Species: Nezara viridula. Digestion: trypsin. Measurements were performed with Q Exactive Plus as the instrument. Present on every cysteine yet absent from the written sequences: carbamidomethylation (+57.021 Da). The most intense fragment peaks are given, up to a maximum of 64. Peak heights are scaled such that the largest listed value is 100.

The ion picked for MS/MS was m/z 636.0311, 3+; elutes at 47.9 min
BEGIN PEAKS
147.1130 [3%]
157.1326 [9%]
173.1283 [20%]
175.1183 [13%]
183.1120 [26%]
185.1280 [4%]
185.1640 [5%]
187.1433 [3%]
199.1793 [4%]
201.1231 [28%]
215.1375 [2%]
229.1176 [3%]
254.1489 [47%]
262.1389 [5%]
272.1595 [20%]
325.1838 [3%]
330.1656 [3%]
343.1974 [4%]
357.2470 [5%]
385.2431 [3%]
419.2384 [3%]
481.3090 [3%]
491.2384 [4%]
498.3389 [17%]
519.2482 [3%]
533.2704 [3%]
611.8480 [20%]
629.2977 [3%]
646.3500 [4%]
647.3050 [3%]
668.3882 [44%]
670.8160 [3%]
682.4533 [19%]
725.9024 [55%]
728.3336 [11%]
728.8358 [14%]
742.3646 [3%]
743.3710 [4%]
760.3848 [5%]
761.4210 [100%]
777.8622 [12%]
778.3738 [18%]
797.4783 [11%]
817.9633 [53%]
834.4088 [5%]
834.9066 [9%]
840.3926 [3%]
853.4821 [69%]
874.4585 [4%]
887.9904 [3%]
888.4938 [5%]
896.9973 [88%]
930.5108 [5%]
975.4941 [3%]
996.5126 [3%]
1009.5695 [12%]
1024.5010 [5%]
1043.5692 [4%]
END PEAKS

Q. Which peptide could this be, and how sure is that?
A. ISALADLGRPDDAIPLLR (secure, 99%)

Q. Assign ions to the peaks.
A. 157.1326 internal AL-CO | 173.1283 a2 | 175.1183 y1 | 183.1120 b2-H2O | 185.1280 internal AL | 201.1231 b2 | 229.1176 internal DL | 254.1489 b3-H2O | 272.1595 b3 | 343.1974 internal SALA | 357.2470 a4 | 385.2431 b4 | 481.3090 y4-NH3 | 498.3389 y4 | 611.8480 y11++ | 668.3882 y12++ | 682.4533 y6 | 725.9024 y13++ | 761.4210 y14++ | 797.4783 y7 | 817.9633 y15++ | 853.4821 y16++ | 887.9904 y17-H2O++ | 888.4938 y17-H2O++ isotope | 896.9973 y17++ | 1009.5695 y9